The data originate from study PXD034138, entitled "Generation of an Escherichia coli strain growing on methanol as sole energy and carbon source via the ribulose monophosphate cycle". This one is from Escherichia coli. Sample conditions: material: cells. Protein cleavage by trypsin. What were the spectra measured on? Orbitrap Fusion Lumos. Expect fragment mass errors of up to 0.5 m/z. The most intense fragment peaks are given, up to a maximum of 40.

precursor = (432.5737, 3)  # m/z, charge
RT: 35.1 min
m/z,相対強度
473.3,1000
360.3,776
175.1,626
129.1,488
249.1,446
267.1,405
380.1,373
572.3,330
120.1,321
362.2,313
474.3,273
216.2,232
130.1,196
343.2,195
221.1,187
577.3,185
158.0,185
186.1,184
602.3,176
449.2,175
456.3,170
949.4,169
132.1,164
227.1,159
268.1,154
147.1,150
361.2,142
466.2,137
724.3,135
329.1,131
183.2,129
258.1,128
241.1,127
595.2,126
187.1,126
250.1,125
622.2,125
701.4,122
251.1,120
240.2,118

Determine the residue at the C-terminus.
Arginine [R].

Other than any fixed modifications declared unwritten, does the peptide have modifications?
None to report.

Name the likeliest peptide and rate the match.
{"EHLSQEVLGKR": "almost certain"}

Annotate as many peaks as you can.
y(1) (175.1), y(3) (360.3), y(4) (473.3), y(5) (572.3), y(6) (701.4), b(2) (267.1), b(3) (380.1), b(5) (595.2), b(6) (724.3), y(1)-NH3 (158.0), y(3)-NH3 (343.2), y(4)-NH3 (456.3), b(2)-H2O (249.1), b(4)-H2O (449.2), b(5)-H2O (577.3), b(3)-H2O or b(6)^2+ (362.2), y(3) isotope (361.2), y(4) isotope (474.3)

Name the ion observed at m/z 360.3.
You are looking at y(3) at m/z 360.3, which corresponds to the last 3 residues (GKR), charge 1+.

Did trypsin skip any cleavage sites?
Missed cleavage count: 1; located after K10.

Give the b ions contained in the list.
b2, b3, b5 and b6.